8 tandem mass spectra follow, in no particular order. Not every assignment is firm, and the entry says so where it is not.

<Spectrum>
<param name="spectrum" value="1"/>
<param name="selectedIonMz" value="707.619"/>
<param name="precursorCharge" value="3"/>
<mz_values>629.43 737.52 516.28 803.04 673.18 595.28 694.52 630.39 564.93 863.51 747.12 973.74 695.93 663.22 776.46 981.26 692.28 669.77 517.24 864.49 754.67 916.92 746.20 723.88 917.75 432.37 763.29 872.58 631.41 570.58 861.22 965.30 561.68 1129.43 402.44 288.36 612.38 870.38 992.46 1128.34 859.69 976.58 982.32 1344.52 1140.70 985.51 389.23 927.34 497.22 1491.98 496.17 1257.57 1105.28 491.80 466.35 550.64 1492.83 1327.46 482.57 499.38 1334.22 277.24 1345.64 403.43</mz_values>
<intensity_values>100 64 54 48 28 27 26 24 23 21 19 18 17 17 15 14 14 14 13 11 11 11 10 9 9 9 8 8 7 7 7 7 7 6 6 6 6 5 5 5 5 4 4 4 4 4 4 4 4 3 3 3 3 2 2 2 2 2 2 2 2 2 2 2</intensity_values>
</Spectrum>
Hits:
1. AESEAEC[+57.0215]ASSSHEDMPVER | 80%
2. other | 20%
Interpreted peaks: 673.18 = y12++, 973.74 = b18++, 746.20 = y6 or b14++, 859.69 = b16++, 1344.52 = y12, 1345.64 = y12 isotope

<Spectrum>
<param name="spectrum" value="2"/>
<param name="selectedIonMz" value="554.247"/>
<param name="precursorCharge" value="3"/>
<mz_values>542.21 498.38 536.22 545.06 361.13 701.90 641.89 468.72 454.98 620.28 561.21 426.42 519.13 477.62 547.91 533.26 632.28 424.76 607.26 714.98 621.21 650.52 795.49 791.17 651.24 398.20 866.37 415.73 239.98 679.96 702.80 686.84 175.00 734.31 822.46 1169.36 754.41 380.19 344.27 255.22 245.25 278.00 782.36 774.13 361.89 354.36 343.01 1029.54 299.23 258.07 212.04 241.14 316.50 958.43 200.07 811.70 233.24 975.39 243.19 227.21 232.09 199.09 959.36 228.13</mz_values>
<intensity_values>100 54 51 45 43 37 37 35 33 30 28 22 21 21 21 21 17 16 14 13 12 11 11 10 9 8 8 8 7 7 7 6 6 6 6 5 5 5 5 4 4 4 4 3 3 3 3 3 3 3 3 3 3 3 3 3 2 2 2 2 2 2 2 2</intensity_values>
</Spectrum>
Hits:
1. MTQSPSSM[+15.9949]YASLGER | 99%
Modifications: oxidation on M8
Chemical formula: C67H109N19O26S2
Intensity explained: 29%
Backbone bonds with an ion: 7 of 14
Interpreted peaks: 545.06 = b5, 361.13 = y3 or b3, 641.89 = b12-H2O++ or y12-H2O++, 561.21 = y5, 632.28 = y6, 424.76 = b8-H2O++, 607.26 = y11++, 714.98 = y13++, 650.52 = y12++ or b12++, 795.49 = y7, 398.20 = y7++, 866.37 = b8, 175.00 = y1

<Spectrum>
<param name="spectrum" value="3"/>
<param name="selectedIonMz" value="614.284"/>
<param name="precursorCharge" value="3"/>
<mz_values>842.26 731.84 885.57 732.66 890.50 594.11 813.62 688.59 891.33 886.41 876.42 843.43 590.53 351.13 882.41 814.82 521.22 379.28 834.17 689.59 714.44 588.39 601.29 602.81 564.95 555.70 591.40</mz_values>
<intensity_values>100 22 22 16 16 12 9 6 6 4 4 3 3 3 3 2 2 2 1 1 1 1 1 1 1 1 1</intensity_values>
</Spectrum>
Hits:
1. ASGYTFSSYWMNWIK | 90%
Modifications: none
Chemical formula: C88H117N19O23S
Intensity explained: 65%
Backbone bonds with an ion: 4 of 14
Organism: Mus musculus
Interpreted peaks: 842.26 = y13++, 731.84 = y11++, 885.57 = y14++, 813.62 = y12++, 876.42 = y14-H2O++, 351.13 = a4

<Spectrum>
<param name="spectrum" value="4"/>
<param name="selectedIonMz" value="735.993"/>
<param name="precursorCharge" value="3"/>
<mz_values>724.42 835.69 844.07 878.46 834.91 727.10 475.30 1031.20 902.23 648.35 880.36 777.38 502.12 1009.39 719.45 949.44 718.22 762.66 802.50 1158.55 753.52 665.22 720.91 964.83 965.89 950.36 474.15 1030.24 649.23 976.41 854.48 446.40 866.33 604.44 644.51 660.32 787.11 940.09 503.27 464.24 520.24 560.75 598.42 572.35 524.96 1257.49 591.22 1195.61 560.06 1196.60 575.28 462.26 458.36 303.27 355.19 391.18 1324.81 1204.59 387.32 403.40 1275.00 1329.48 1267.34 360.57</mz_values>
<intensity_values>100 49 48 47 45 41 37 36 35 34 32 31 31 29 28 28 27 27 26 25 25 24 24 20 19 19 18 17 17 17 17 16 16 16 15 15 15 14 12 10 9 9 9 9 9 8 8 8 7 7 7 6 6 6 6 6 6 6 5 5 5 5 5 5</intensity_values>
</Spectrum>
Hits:
1. EDAGFYWC[+57.0215]EVATEDSSVLK | 90%
Modifications: carbamidomethylation on C8
Chemical formula: C97H140N22O35S
Intensity explained: 42%
Backbone bonds with an ion: 8 of 18
Organism: Mus musculus
Interpreted peaks: 844.07 = y14++, 878.46 = y8, 834.91 = y14-H2O++, 475.30 = y9++, 648.35 = y6, 777.38 = y7, 502.12 = b5-H2O, 949.44 = y9, 762.66 = y13++, 1158.55 = b9, 753.52 = y13-H2O++, 665.22 = b6-H2O or b11++, 964.83 = b17-H2O++, 950.36 = y9 isotope, 649.23 = y6 isotope, 446.40 = y4, 660.32 = y12-H2O++, 503.27 = b5-H2O isotope, 520.24 = b5, 524.96 = y10++, 1257.49 = b10, 355.19 = b4-H2O

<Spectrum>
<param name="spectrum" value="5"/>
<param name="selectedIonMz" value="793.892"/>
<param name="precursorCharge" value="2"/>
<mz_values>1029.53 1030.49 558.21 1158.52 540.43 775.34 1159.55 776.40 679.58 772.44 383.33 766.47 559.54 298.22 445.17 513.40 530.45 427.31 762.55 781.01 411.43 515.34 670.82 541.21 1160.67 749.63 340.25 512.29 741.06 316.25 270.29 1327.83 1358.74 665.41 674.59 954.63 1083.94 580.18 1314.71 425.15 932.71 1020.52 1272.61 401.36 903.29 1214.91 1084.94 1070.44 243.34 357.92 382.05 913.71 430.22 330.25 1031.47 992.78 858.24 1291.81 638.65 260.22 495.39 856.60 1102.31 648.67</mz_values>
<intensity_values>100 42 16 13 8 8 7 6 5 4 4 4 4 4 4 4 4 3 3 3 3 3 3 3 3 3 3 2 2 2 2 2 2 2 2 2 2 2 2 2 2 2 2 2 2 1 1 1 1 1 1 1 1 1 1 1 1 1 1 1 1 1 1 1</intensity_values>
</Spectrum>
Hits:
1. LDSLEPEEEDAVLK | 99%
Modifications: none
Chemical formula: C68H111N15O28
Intensity explained: 64%
Backbone bonds with an ion: 3 of 13
Organism: Mus musculus
Interpreted peaks: 1029.53 = y9, 1030.49 = y9 isotope, 558.21 = b5, 1158.52 = y10, 540.43 = b5-H2O, 1159.55 = y10 isotope, 766.47 = b7-H2O, 298.22 = b3-H2O, 530.45 = a5, 515.34 = y9++, 670.82 = y12-H2O++, 316.25 = b3

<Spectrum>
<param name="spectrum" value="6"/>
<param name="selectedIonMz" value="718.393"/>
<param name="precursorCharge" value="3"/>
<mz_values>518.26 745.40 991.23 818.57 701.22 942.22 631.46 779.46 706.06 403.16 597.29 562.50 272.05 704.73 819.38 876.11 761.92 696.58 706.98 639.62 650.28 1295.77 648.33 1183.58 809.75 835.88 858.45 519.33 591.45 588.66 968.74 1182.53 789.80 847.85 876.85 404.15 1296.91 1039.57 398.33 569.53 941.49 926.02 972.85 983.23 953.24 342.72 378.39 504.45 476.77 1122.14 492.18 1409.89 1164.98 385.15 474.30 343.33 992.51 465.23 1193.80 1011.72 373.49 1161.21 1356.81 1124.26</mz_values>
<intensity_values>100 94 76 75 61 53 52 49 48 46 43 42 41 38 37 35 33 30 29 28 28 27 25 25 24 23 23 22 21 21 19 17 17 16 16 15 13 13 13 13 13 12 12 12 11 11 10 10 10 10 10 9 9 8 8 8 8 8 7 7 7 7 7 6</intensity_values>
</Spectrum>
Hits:
1. ATPTLLEQLSQLLNIDMPR | 99%
Modifications: none
Chemical formula: C94H161N25O30S
Intensity explained: 56%
Backbone bonds with an ion: 11 of 18
Organism: Mus musculus
Interpreted peaks: 518.26 = y4, 745.40 = y6, 991.23 = y17++, 818.57 = b15++, 631.46 = y5, 403.16 = y3, 597.29 = b6, 272.05 = y2, 704.73 = b13++, 876.11 = b16++, 761.92 = b14++, 639.62 = b12-H2O++, 650.28 = y11++, 1295.77 = b12, 648.33 = b12++, 809.75 = b15-H2O++, 835.88 = y14++, 858.45 = y7, 519.33 = y4 isotope, 1182.53 = b11, 404.15 = y3 isotope, 1296.91 = b12 isotope, 941.49 = b17++, 385.15 = y3-H2O, 373.49 = y6++

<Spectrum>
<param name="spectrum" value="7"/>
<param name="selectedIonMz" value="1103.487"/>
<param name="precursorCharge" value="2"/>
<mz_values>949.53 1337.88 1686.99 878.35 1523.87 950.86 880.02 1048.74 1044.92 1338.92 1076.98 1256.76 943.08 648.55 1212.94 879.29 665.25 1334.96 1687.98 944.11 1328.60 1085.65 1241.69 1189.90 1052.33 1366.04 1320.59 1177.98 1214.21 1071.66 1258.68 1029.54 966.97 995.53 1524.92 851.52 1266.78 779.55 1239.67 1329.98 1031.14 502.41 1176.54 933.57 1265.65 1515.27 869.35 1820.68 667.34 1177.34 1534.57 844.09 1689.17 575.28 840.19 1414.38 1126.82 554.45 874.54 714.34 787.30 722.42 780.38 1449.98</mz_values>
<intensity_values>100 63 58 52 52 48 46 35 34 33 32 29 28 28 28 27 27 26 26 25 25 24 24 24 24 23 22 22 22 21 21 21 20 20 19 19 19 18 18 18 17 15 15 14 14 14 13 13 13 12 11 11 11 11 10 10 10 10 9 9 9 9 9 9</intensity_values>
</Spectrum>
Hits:
1. EDAGFYWC[+57.0215]EVATEDSSVLK | 90%
Modifications: carbamidomethylation on C8
Chemical formula: C97H140N22O35S
Intensity explained: 43%
Backbone bonds with an ion: 8 of 18
Organism: Mus musculus
Interpreted peaks: 949.53 = y9, 1337.88 = y12, 1686.99 = y14, 878.35 = y8, 1523.87 = y13, 1048.74 = y10, 1338.92 = y12 isotope, 648.55 = y6, 879.29 = y8 isotope, 1687.98 = y14 isotope, 1328.60 = b11, 1177.98 = y11, 1029.54 = b8, 1524.92 = y13 isotope, 851.52 = b7-H2O, 1239.67 = b10-H2O, 502.41 = b5-H2O, 869.35 = b7, 844.09 = y14++

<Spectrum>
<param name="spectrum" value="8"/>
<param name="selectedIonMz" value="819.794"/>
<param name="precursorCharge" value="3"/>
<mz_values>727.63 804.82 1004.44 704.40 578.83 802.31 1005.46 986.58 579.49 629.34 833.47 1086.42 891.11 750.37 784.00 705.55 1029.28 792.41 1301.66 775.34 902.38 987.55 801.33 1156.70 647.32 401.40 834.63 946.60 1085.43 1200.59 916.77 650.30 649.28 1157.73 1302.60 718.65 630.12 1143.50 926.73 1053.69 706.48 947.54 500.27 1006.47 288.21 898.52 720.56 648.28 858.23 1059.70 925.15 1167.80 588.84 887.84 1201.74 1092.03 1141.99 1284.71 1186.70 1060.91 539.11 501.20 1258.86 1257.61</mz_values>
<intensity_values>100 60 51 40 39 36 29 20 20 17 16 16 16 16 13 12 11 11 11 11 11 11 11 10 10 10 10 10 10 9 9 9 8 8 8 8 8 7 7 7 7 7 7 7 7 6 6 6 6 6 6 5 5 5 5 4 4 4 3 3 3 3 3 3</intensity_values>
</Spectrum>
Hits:
1. AELATEEFLPVTPILEGFVILR | 99%
Modifications: none
Chemical formula: C116H185N25O33
Intensity explained: 56%
Backbone bonds with an ion: 13 of 21
Organism: Mus musculus
Interpreted peaks: 727.63 = y13++, 1004.44 = b9, 704.40 = y6, 578.83 = y10++, 1005.46 = b9 isotope, 986.58 = y17++, 629.34 = y11++ or y5-H2O, 833.47 = y7, 784.00 = y14++, 705.55 = y6 isotope, 1029.28 = b19++, 1301.66 = b12, 1156.70 = y10, 647.32 = y5, 401.40 = y3, 834.63 = y7 isotope, 946.60 = y8, 1085.43 = b20++, 1200.59 = b11, 1157.73 = y10 isotope, 1302.60 = b12 isotope, 947.54 = y8 isotope, 500.27 = y4, 288.21 = y2, 1059.70 = y9, 1201.74 = b11 isotope, 1257.61 = y11

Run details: The biological source of the sample is Mus musculus. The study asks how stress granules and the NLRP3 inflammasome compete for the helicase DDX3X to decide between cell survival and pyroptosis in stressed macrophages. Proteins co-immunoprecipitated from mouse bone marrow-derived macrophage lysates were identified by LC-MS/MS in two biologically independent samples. Protease used: trypsin. Acquisition was done on Q Exactive. Low-resolution MS/MS; allow 0.5 m/z on fragment masses.